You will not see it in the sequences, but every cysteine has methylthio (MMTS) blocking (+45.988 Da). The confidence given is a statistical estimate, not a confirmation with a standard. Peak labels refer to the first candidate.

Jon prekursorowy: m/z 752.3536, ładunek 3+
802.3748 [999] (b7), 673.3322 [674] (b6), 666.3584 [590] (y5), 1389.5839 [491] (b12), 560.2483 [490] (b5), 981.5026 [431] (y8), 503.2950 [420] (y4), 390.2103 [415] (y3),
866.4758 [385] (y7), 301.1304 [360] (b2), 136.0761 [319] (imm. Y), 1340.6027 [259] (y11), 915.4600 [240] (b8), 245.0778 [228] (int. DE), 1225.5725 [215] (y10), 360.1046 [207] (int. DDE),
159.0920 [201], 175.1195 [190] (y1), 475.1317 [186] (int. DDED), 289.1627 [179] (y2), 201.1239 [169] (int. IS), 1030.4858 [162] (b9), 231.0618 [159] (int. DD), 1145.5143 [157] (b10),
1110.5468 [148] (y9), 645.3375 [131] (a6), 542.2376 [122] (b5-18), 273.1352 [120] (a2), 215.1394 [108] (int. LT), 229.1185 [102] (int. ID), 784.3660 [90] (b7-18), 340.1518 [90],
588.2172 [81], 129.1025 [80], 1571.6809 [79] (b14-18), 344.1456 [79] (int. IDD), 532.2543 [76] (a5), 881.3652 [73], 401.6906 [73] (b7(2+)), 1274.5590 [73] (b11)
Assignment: HYSTAIEIDDEDISYLTNR (0.99)
Modifications: none
Theoretical neutral mass: 2254.0390 Da
Bond coverage: 14 of 18
Neutral mass: 2254.039 Da
Termini: one end was not made by the enzyme

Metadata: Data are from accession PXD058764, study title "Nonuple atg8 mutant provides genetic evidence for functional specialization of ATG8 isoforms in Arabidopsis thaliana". Derived from Arabidopsis thaliana. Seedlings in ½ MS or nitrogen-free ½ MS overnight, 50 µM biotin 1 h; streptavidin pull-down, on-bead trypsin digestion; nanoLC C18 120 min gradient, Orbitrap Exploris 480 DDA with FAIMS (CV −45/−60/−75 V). Recorded for this sample: strain: Col-0; material: seedlings, 7-day-old; extract: streptavidin pull-down of biotinylated proteins, on-bead trypsin digest. Protease: trypsin. Precursors were fragmented using HCD; instrument: Orbitrap Exploris 480.